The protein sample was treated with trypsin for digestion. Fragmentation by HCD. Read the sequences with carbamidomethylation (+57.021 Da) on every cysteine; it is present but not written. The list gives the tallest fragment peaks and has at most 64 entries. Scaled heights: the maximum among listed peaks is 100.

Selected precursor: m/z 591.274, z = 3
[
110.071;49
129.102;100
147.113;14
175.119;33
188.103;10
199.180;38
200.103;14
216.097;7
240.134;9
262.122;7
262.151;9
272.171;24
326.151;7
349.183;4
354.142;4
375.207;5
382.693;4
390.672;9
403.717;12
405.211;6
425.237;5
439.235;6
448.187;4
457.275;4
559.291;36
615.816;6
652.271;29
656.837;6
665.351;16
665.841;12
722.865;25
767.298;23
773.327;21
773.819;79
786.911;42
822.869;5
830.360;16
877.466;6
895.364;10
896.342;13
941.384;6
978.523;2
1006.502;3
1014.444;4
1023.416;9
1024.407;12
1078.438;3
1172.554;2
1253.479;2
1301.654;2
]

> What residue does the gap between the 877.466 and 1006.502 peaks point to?
The peaks are 129.036 apart, matching glutamate (E) with residue mass 129.043.

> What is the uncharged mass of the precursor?
1770.800 Da, the result of (m/z minus 1.00728) times 3.

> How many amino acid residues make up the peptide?
15 residues in total.

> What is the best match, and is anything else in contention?
IIHRNDGAENSCTER
Probability correct: 99%

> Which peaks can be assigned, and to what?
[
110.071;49 immonium H
129.102;100 ?
147.113;14 ?
175.119;33 y1
188.103;10 ?
199.180;38 a2
200.103;14 ?
216.097;7 ?
240.134;9 ?
262.122;7 ?
262.151;9 ?
272.171;24 ?
326.151;7 ?
349.183;4 ?
354.142;4 ?
375.207;5 b6++
382.693;4 ?
390.672;9 ?
403.717;12 b7++
405.211;6 y3
425.237;5 ?
439.235;6 b8++
448.187;4 y7++
457.275;4 ?
559.291;36 ?
615.816;6 ?
652.271;29 y5
656.837;6 ?
665.351;16 ?
665.841;12 ?
722.865;25 ?
767.298;23 ?
773.327;21 y13++
773.819;79 ?
786.911;42 ?
822.869;5 ?
830.360;16 ?
877.466;6 b8
895.364;10 y7
896.342;13 ?
941.384;6 ?
978.523;2 ?
1006.502;3 b9
1014.444;4 ?
1023.416;9 y9
1024.407;12 ?
1078.438;3 ?
1172.554;2 ?
1253.479;2 ?
1301.654;2 ?
]

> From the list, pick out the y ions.
y1, y3, y5, y7, y9 and y13.

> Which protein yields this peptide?
General transcription factor 3C polypeptide 5 (GTF3C5, Q9Y5Q8), residues 421 to 435.

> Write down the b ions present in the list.
b6, b7, b8 and b9.

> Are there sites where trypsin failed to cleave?
n = 1; after R4.